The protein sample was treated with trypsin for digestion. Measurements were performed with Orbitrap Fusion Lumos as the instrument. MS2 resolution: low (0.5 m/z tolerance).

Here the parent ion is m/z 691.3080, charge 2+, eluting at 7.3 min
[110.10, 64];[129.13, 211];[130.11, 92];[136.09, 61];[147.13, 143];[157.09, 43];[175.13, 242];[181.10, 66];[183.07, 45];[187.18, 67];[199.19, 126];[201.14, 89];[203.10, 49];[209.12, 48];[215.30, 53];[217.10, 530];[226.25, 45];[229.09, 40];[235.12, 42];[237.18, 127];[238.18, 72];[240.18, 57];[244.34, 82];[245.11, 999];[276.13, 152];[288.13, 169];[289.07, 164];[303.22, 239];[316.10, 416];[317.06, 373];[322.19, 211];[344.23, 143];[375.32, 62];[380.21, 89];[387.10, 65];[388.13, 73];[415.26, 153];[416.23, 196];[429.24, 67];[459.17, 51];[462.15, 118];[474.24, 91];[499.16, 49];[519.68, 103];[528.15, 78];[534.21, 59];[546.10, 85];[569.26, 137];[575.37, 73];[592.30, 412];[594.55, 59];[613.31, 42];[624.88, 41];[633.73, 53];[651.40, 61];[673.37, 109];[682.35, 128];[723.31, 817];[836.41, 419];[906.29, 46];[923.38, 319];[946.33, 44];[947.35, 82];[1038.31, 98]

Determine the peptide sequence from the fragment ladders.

The uncharged mass of the precursor at m/z 691.3080 (2+) is 1380.601 Da.

The y series goes from the C-terminus, and its starting value is water plus a proton (19.018):
y1 175.13: +156.11 = R
y2 303.22: +128.09 = K/Q
y4 592.30: +289.08 = maybe C(+57.02) + E; order not shown
y5 723.31: +131.01 = M
y6 836.41: +113.10 = L/I
y7 923.38: +86.97 = S
Interval from the last y ion to the full peptide (MH+): 458.23 = a gap, not read here

b ions in order from the N-terminus, measured from a proton (1.007):
b2 245.11: +244.10 = maybe D + E, or F + P, or L/I + M, or M(+15.99) + P; order not shown
b3 344.23: +99.12 = V
b4 459.17: +114.94 = D
b5 546.10: +86.93 = S

These singly charged ions give only part of the sequence: <gap 244.10>VDSLM<gap 289.08>(K/Q)R. I and L are not distinguished.

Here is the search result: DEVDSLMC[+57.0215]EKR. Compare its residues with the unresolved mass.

244.10: DE, 244.070 by calculation
289.08: C[+57.0215]E, 289.073 by calculation
Whole peptide: calculated 1380.601 Da, measured 1380.601.

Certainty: near certain
Assigned peaks: 245.11 (b2), 723.31 (y5), 217.10 (a2), 836.41 (y6), 316.10 (a3), 592.30 (y4), 923.38 (y7), 175.13 (y1), 303.22 (y2), 415.26 (y3-NH3), 344.23 (b3), 569.26 (y9^2), 682.35 (precursor-H2O^2), 462.15 (y7^2), 519.68 (y8^2), 546.10 (b5), 528.15 (b5-H2O), 633.73 (y10^2), 459.17 (b4), 157.09 (y1-H2O)